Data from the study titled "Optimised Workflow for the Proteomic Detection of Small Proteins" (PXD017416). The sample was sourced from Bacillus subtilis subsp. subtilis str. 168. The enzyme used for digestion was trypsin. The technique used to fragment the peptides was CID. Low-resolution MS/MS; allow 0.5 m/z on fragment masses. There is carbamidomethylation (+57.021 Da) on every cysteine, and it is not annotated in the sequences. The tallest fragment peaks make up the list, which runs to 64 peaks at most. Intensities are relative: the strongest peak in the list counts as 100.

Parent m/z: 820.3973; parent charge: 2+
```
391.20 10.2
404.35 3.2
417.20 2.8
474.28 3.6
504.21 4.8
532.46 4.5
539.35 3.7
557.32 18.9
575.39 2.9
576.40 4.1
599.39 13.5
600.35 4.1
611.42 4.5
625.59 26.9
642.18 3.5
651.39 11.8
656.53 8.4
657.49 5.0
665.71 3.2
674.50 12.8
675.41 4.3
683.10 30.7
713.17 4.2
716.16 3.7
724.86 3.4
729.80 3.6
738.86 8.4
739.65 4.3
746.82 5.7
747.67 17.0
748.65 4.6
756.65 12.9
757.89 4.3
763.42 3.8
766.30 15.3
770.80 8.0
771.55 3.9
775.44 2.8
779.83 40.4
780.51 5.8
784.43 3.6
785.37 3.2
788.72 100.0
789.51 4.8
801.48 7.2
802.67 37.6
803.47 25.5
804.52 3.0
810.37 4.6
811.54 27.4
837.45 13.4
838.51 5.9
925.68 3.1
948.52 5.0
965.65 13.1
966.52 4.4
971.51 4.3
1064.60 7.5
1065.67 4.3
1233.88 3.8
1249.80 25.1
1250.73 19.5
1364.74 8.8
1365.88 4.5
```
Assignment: M[+15.9949]QN[+0.9840]GKVKWFNNEK
Probability: 98%
Elemental formula: C72H110N20O22S | Calculated mass: 1638.7824 Da | Precursor mass error: -1.5 ppm | Share of listed intensity explained: 32% | Bonds covered: 6 of 12 | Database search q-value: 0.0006 | Source protein: Cold shock protein CspD (cspD, P51777) | Protein positions: 1-13 | Observed mass: 1638.780 Da
Ion assignments:
```
391.20 10.2 (b_3)
404.35 3.2 (unassigned)
417.20 2.8 (unassigned)
474.28 3.6 (unassigned)
504.21 4.8 (y_4)
532.46 4.5 (unassigned)
539.35 3.7 (unassigned)
557.32 18.9 (unassigned)
575.39 2.9 (unassigned)
576.40 4.1 (b_5)
599.39 13.5 (unassigned)
600.35 4.1 (unassigned)
611.42 4.5 (unassigned)
625.59 26.9 (y_10^2)
642.18 3.5 (unassigned)
651.39 11.8 (y_5)
656.53 8.4 (unassigned)
657.49 5.0 (unassigned)
665.71 3.2 (unassigned)
674.50 12.8 (unassigned)
675.41 4.3 (b_6)
683.10 30.7 (y_11^2 or b_11^2)
713.17 4.2 (unassigned)
716.16 3.7 (unassigned)
724.86 3.4 (unassigned)
729.80 3.6 (unassigned)
738.86 8.4 (unassigned)
739.65 4.3 (unassigned)
746.82 5.7 (unassigned)
747.67 17.0 (unassigned)
748.65 4.6 (unassigned)
756.65 12.9 (unassigned)
757.89 4.3 (unassigned)
763.42 3.8 (unassigned)
766.30 15.3 (unassigned)
770.80 8.0 (unassigned)
771.55 3.9 (unassigned)
775.44 2.8 (a_7)
779.83 40.4 (unassigned)
780.51 5.8 (unassigned)
784.43 3.6 (unassigned)
785.37 3.2 (unassigned)
788.72 100.0 (unassigned)
789.51 4.8 (unassigned)
801.48 7.2 (unassigned)
802.67 37.6 (unassigned)
803.47 25.5 (unassigned)
804.52 3.0 (unassigned)
810.37 4.6 (unassigned)
811.54 27.4 (precursor-18^2)
837.45 13.4 (y_6)
838.51 5.9 (y_6 iso1)
925.68 3.1 (unassigned)
948.52 5.0 (y_7-17)
965.65 13.1 (y_7)
966.52 4.4 (y_7 iso1)
971.51 4.3 (b_8-18)
1064.60 7.5 (y_8)
1065.67 4.3 (y_8 iso1)
1233.88 3.8 (unassigned)
1249.80 25.1 (y_10)
1250.73 19.5 (unassigned)
1364.74 8.8 (y_11 or b_11)
1365.88 4.5 (unassigned)
```